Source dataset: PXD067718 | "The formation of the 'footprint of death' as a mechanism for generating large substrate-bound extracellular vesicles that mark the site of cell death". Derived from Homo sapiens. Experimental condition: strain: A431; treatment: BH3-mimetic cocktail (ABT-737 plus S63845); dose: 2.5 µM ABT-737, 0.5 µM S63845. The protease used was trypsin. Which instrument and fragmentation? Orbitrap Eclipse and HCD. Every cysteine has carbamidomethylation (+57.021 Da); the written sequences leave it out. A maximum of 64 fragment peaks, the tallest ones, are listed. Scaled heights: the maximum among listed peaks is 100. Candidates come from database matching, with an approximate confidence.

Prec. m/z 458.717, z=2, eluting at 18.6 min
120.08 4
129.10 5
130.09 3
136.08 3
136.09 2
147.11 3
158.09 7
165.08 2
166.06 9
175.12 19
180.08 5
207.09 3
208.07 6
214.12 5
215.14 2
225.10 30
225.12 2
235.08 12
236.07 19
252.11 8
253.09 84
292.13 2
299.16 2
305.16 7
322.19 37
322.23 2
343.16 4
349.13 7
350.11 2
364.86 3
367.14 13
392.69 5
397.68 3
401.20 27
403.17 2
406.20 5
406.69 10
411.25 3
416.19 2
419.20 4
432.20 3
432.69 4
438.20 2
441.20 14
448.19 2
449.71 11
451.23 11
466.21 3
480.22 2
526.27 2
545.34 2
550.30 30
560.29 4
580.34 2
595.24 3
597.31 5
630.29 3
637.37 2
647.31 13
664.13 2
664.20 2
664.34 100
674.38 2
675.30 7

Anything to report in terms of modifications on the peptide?
No modifications to list.

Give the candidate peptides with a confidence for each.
{"DHNVEFR": 0.99}

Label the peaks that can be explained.
  664.34 y5
  253.09 b2
  322.19 y2
  225.10 a2
  550.30 y4
  401.20 y6^2
  175.12 y1
  647.31 y5-NH3
  367.14 b3
  235.08 b2-H2O
  451.23 y3
  449.71 prec-H2O^2
  252.11 int(HN)
  349.13 b3-H2O
  158.09 y1-NH3
  305.16 y2-NH3
  392.69 y6-NH3^2
  214.12 int(NV)
  343.16 int(NVE)
  120.08 immonium F
  466.21 b4
  595.24 b5
  480.22 int(HNVE)
  350.11 b3-NH3
  448.19 b4-H2O